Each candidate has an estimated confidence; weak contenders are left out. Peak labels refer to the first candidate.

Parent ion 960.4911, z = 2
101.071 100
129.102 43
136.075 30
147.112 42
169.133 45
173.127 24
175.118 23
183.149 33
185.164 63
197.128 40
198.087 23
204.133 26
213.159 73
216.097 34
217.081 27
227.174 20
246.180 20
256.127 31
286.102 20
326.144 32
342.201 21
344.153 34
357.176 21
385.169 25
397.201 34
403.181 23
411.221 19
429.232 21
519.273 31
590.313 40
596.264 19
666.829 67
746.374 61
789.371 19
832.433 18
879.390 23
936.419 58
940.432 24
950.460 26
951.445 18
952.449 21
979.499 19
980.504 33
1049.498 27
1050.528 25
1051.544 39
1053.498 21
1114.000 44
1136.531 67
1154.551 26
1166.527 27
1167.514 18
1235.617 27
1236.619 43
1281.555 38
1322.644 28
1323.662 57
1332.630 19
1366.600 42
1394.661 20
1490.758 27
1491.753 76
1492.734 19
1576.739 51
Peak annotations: imm(Q) 101.071, y1-18 129.102, y1 147.112, a2 185.164, int ASG-18 198.087, b2 213.159, int ASG 216.097, y2 246.180, int SPA 256.127, b3 342.201, int ASGQ 344.153, int ESPA 385.169, b4-18 411.221, b4 429.232, y5 519.273, y6 590.313, y8 832.433, y9 979.499, y9+i 980.504, y10 1050.528, y12 1235.617, y12+i 1236.619, y13 1322.644, y15 1490.758, y15+i 1491.753
Top hit: IVESPASGQAFELAASDVK at M+1 (0.90)
Formula: C84H135N21O30; Monoisotopic mass: 1917.9684 Da; Intensity explained: 42%; Bonds covered: 12 of 18; Protein: Asparagine--tRNA ligase (asnS, Q9KSF9); Residues: 80-98; Stretches of unproven order: I1-V2, P5-A6, G8-Q9, E12-L13, A15-D17

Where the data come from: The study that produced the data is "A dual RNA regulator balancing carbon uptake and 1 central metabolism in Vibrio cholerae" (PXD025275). This one is from Vibrio cholerae O1 biovar El Tor str. N16961. Recorded for this sample: material: cell lysate immunoprecipitate; genotype: wild type with SPA-tagged vcdP over-expression plasmid; treatment: anti-FLAG pull-down; medium: LB; time: mid-log phase. Peptides were produced with trypsin as the protease. The fragmentation method was HCD, and the measurements were made on Q Exactive Plus.